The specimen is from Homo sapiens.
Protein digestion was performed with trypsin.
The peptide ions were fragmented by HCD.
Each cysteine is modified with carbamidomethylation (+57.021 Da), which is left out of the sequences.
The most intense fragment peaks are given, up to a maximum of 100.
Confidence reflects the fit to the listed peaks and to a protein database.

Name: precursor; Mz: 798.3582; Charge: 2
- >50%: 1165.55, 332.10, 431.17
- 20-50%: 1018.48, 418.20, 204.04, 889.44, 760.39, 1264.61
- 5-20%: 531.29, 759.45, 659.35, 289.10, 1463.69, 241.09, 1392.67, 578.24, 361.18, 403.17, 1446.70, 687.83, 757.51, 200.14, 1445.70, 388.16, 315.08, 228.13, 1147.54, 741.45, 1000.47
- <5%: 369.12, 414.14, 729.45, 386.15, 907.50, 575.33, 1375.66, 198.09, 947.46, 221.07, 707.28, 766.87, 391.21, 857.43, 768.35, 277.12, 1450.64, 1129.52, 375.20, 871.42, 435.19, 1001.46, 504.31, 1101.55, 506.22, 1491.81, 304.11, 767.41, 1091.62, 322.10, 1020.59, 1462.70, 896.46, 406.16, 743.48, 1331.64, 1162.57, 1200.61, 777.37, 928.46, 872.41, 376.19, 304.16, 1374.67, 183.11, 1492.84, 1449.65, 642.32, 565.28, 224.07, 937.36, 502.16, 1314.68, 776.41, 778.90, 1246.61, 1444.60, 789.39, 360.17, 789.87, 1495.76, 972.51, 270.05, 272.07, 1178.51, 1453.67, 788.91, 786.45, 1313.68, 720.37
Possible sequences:
#1 [+43.0058]-CQVFEETQIGGER (99%)
Molecular formula: C65H102N20O25S
Calculated monoisotopic mass: 1594.7046 Da
Explained intensity: 73%
Neutral mass: 1594.702 Da
Marked peaks:
int QV-CO 200.14
b1 204.04
int QV 228.13
int FE 277.12
a2 304.11
y2 304.16
b2-NH3 315.08
b2 332.10
y3 361.18
int VFE 376.19
a3 403.17
int FEE 406.16
b3-NH3 414.14
y4 418.20
b3 431.17
y5 531.29
b4 578.24
y6-NH3 642.32
y6 659.35
y12-H2O 2+ 687.83
b5 707.28
y7 760.39
y8-H2O 871.42
y8-NH3 872.41
y8 889.44
b7 937.36
y9-H2O 1000.47
y9-NH3 1001.46
y9 1018.48
y10-H2O 1147.54
y10 1165.55
b9 1178.51
y11-H2O 1246.61
y11 1264.61
y12-H2O 1374.67
y12-NH3 1375.66
y12 1392.67